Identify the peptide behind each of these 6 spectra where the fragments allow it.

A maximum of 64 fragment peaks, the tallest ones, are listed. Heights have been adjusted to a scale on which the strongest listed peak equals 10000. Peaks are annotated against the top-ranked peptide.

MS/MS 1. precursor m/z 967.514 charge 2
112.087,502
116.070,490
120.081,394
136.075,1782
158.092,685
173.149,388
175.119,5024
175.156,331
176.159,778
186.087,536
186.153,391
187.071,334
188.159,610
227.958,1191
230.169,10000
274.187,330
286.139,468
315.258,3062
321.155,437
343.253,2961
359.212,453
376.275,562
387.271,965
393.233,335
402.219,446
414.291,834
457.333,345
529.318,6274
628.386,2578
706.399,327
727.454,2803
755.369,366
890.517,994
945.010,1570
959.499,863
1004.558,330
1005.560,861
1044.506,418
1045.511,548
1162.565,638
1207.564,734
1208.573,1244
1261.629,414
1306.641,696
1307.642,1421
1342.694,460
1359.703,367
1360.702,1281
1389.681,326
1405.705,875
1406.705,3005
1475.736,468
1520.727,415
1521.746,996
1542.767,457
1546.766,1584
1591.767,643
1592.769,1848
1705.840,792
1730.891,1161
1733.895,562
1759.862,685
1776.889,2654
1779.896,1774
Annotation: y1 175.12, y2 274.19, y3 387.27, y9 1044.51, y10 1207.56, y11 1306.64, y12 1405.71, y13 1520.73, y14 1591.77, b1 343.25, b2 414.29, b3 529.32, b4 628.39, b5 727.45, b6 890.52, b7 1004.56, y1-NH3 158.09, a1 315.26, internal NA 186.09, internal AD 187.07, internal ADV 286.14, Imm-R-NH3 112.09, Imm-Y 136.08, whole tag 230.17, y9 iso1 1045.51
Putative IDs:
#1 (tmt)-IADVVYNAS(fo)NNELVR, 0.55

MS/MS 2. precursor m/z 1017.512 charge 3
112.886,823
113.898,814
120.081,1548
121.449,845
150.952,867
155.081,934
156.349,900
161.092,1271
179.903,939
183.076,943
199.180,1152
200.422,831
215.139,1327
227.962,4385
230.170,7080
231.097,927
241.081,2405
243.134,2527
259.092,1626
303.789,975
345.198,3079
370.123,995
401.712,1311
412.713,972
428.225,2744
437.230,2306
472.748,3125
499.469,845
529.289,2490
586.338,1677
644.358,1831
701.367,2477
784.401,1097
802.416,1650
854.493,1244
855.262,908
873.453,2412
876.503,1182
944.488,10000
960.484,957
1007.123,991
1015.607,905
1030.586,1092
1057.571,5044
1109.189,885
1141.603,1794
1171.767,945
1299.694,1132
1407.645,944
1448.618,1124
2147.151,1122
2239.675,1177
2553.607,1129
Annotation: y2 161.09, b1 345.20, b3 586.34, b4 701.37, b5 802.42, b6 873.45, b7 944.49, b8 1057.57, b10 1299.69, b5-H2O 784.40, whole tag 230.17
Putative IDs:
#1 (tmt)-N(deam)QIDTAALIEMLTGK(tmt)GEEEEEEAA, 0.90

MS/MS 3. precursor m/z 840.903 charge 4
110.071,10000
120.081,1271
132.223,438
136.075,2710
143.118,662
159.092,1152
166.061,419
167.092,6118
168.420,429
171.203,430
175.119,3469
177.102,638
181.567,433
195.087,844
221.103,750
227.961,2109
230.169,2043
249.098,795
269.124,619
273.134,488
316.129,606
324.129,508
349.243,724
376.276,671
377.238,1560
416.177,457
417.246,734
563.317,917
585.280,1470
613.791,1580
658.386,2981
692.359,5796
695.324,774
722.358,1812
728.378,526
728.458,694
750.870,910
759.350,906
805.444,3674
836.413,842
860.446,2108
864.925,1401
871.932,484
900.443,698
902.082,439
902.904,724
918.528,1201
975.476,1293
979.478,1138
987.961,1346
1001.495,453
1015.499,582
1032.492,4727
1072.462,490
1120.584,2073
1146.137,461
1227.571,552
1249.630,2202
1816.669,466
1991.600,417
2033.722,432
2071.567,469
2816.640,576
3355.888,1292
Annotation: y1 175.12, y3 417.25, y5 658.39, y7 860.45, y8 975.48, y9 1032.49, y10++ 613.79, y11++ 695.32, y13++ 759.35, y16++ 902.90, y18++ 987.96, b1 377.24, b2 563.32, b3 692.36, b4 805.44, b5 918.53, b7 1120.58, b8 1249.63, b10++ 722.36, b12++ 836.41, b13++ 871.93, a1 349.24, internal HG-CO 167.09, internal HG 195.09, internal WE 316.13, internal EHG 324.13, Imm-H 110.07, Imm-F 120.08, Imm-Y 136.08, Imm-W 159.09, whole tag 230.17
Putative IDs:
#1 (tmt)-FWEIISDEHGIDATGAYH(cam)GDSDLQLER, 0.70

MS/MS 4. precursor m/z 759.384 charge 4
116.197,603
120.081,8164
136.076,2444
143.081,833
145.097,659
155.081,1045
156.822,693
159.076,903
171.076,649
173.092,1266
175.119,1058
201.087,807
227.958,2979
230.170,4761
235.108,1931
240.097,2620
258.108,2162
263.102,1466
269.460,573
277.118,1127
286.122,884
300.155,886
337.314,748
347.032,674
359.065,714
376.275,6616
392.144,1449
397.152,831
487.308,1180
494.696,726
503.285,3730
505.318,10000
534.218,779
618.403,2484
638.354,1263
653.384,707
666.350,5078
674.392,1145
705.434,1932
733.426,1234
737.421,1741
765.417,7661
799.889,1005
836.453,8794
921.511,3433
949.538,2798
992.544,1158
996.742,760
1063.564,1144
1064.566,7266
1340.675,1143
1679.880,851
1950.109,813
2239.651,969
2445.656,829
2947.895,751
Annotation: y1 376.28, y2 505.32, y3 618.40, y4 705.43, y6 921.51, y7 992.54, b2 503.29, b3 666.35, b4 765.42, b5 836.45, b6 949.54, b7 1064.57, b9 1340.68, y2-H2O 487.31, a3 638.35, a4 737.42, internal AA 143.08, internal AT-CO 145.10, internal AT-H2O 155.08, internal AT 173.09, internal DF-CO 235.11, internal EQ-H2O 240.10, internal EQ 258.11, internal DF 263.10, internal FE 277.12, internal ALD 300.16, internal DFE 392.14, internal FEQE 534.22, Imm-F 120.08, Imm-Y 136.08, whole tag 230.17
Putative IDs:
#1 (tmt)-LC(cam)YVALDFEQEMATAAAS(fo)TSLEK(tmt), 0.35
#2 (tmt)-LC(cam)YVALDFEQEMATAAAST(fo)SLEK(tmt), 0.30
#3 (tmt)-LC(cam)YVALDFEQEMATAAASTS(fo)LEK(tmt), 0.25

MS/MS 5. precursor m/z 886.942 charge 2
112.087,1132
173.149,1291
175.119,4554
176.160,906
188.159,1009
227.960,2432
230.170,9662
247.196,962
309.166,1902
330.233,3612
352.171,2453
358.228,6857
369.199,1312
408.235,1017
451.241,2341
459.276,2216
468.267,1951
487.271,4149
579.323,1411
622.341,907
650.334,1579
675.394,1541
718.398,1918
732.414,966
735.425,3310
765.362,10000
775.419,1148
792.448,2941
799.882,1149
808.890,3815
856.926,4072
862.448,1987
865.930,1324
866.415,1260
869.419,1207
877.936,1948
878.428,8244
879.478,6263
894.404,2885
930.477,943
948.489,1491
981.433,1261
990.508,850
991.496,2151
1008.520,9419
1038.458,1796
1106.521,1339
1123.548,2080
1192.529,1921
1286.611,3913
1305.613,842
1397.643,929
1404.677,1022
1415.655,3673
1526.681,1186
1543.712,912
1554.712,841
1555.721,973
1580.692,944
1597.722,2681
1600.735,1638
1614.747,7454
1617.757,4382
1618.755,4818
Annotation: y1 175.12, y2 369.20, y3 468.27, y6 735.43, y7 792.45, y8 879.48, y9 1008.52, y10 1123.55, y11 1286.61, y12 1415.66, b1 358.23, b2 487.27, b3 650.33, b4 765.36, b5 894.40, b6 981.43, b7 1038.46, b9 1192.53, b10 1305.61, b11 1404.68, b12++ 799.88, y2-NH3 352.17, y3-NH3 451.24, y6-NH3 718.40, y7-NH3 775.42, y8-NH3 862.45, y9-H2O 990.51, y9-NH3 991.50, y10-NH3 1106.52, y12-H2O 1397.64, a1 330.23, a2 459.28, a3 622.34, p-H2O++ 877.94, p-NH3++ 878.43, Imm-R-NH3 112.09, whole tag 230.17
Putative IDs:
#1 (tmt)-QEYDESGPGIVH(cam)R, 0.90

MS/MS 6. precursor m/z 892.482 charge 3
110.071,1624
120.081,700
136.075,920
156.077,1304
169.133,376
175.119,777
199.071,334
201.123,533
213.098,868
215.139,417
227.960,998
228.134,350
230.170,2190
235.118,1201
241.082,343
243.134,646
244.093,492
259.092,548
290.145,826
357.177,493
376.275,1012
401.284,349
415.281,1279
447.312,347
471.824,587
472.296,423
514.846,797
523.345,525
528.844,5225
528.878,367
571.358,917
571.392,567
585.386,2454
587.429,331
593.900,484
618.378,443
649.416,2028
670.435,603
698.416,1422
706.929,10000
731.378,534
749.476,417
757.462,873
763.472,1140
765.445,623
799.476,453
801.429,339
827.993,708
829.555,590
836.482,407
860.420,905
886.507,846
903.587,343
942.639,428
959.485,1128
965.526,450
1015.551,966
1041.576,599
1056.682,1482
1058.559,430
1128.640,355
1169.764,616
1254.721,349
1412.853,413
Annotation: y1 376.28, y2 447.31, y4 618.38, y5 765.45, y6 836.48, y7 965.53, b5 731.38, b6 860.42, b7 959.49, b8 1058.56, Imm-F 120.08, whole tag 230.17
Putative IDs:
#1 (tmt)-GSLEDQ(deam)VVQTNPVLEAFGNAK(tmt), 0.90

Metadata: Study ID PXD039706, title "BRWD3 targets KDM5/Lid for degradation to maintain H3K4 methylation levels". Sample species: Drosophila melanogaster. Sample conditions: material: embryos; time: 18-24 h after egg laying; extract: anti-HA immunoprecipitation; mixed conditions: BRWD3-HA IP and Oregon-R control IP, 3 replicates each. Protein digestion was performed with trypsin. Recorded with HCD fragmentation (instrument: Orbitrap Fusion).